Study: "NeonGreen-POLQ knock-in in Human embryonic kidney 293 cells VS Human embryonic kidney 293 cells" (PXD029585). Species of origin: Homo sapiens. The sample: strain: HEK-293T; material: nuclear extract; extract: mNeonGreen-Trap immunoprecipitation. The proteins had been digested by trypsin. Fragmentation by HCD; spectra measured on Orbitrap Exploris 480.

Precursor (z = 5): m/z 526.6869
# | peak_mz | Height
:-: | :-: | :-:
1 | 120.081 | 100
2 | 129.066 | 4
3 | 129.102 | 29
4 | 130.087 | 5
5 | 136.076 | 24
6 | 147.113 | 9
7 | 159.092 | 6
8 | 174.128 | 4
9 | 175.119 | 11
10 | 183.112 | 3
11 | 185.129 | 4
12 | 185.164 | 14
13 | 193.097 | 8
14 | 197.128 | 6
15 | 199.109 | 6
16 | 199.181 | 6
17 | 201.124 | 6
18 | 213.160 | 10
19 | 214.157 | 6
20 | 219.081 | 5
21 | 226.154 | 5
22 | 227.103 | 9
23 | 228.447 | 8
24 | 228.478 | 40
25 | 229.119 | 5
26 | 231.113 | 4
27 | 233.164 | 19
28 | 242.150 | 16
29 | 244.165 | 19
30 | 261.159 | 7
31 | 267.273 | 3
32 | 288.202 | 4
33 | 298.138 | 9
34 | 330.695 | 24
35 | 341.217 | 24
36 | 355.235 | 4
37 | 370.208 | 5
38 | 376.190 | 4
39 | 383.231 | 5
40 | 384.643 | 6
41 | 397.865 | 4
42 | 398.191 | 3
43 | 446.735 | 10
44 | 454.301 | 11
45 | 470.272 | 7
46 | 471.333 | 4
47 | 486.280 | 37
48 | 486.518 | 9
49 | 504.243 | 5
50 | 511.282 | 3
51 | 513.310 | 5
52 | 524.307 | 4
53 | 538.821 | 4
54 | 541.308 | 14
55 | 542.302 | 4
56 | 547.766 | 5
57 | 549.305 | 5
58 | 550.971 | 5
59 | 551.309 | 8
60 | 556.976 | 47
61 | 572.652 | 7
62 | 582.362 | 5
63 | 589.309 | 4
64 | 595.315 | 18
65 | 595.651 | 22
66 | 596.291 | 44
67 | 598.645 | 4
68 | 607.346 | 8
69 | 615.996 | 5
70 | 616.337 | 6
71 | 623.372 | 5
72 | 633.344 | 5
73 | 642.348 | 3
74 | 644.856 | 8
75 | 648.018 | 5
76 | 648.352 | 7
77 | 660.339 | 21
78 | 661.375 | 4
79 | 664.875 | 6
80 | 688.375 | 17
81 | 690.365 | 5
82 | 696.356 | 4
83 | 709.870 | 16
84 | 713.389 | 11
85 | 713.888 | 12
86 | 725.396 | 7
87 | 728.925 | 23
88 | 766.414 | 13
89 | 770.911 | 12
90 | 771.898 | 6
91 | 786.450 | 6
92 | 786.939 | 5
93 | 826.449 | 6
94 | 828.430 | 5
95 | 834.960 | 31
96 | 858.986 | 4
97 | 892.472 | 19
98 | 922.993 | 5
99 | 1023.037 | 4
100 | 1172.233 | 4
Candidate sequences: {"VVRDAFPEAIIVKPSDIFGREDR": "99%"}
Modified residues: none; Chemical formula: C118H189N33O35; Mass error: -1.6 ppm; Intensity explained: 31%; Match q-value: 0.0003; Order not shown by the fragments: V1-D4, A9-I10, I17-D22
Annotated peaks:
120.08,F immonium
175.12,y1
298.14,internal PEA
397.87,y10+++
446.74,y7++
470.27,b4
504.24,y8++
511.28,y13+++
524.31,internal PEAII
541.31,b5
547.77,y9++
572.65,y15+++
596.29,y10++
623.37,internal PEAIIV
648.02,y17+++
648.35,y17+++ iso1
660.34,y11++
688.38,b6
709.87,y12++
766.41,y13++
892.47,y7
922.99,y16++